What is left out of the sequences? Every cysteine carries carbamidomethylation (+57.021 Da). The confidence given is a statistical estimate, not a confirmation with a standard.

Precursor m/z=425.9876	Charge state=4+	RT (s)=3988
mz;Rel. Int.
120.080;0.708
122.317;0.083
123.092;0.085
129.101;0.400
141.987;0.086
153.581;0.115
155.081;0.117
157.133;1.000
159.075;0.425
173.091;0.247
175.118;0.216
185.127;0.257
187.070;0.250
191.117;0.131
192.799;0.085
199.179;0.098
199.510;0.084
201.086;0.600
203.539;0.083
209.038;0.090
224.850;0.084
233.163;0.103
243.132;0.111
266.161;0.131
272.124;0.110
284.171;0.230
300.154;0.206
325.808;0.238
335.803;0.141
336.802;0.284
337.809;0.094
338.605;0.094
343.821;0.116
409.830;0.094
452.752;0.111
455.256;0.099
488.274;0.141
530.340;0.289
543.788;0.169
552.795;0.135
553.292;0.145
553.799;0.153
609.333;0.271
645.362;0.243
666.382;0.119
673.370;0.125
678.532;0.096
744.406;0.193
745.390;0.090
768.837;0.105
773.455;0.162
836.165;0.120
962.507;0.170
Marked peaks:
mz,ion
157.133,a2
175.118,y1
185.127,b2
300.154,b3
452.752,y8 2+
488.274,y9 2+
530.340,y5
543.788,y10-H2O 2+
552.795,y10 2+
553.292,y10 2+ M+1
553.799,y10 2+ M+2
609.333,y11 2+
645.362,y6
773.455,y7
What it could be:
* AIDALIEAMKDGAVKR (confidence 99%)
Modifications: none; Theoretical neutral mass: 1699.9291 Da; Cleavages seen: 10 of 15; Species: Nitrospira moscoviensis; Order not shown by the fragments: A1-I2, A4-L5, G12-K15

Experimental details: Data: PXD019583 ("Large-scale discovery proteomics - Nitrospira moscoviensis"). Species sampled: Nitrospira moscoviensis. Conditions of this sample: run type: fraction series; strain: M-1; genome: NZ_CP011801.1; material: cells; medium: NOB mineral salts medium with nitrite; setting: membrane bioreactor, steady state; extract: soluble protein fraction, high pH reversed-phase fractionated; fraction: high pH fraction 7. For digestion, trypsin was used. Analysis was carried out on Q Exactive.